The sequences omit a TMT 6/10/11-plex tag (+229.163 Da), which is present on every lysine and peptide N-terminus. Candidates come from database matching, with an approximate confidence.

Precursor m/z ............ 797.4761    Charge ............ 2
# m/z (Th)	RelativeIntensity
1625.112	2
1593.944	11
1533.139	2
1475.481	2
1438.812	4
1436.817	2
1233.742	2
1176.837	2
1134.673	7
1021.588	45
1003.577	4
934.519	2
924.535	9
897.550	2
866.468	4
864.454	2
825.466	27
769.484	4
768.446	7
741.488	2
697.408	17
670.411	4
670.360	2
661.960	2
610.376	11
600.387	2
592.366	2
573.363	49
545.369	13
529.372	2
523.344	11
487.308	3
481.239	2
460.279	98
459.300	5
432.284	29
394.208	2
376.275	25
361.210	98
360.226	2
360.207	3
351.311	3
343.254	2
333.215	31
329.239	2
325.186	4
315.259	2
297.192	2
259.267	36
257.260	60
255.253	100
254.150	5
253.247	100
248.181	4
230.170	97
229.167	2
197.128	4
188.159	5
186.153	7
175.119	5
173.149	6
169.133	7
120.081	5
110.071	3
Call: MVLPVGASSFK (confident)
PTMs: only the fixed ones; Calculated monoisotopic mass: 1592.9366 Da; Error: +0.7 ppm; Bond coverage: 10 of 10
Annotated peaks: 460.279 b2+; 361.210 b1+; 230.170 cleaved tag; 573.363 b3+; 1021.588 y8+; 333.215 a1+; 432.284 a2+; 825.466 y6+; 376.275 y1+; 697.408 y4+; 545.369 a3+; 523.344 y2+; 610.376 y3+; 1593.944 prec+; 924.535 y7+; 768.446 y5+; 169.133 internal PV-CO; 1134.673 y9+; 254.150 internal PVG; 120.081 imm(F); 670.411 b4+; 769.484 b5+; 325.186 internal PVGA; 1003.577 y8-H2O+; 197.128 internal PV; 741.488 a5+; 1233.742 y10+; 897.550 b7+; 592.366 y3-H2O+

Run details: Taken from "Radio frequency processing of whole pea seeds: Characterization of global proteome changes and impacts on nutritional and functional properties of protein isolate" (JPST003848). The sample is from Lathyrus oleraceus subsp. oleraceus. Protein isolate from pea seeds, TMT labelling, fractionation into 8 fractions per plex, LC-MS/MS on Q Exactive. Sample conditions: material: seed protein isolate. Digestion was done with trypsin. For these measurements the instrument was Q Exactive.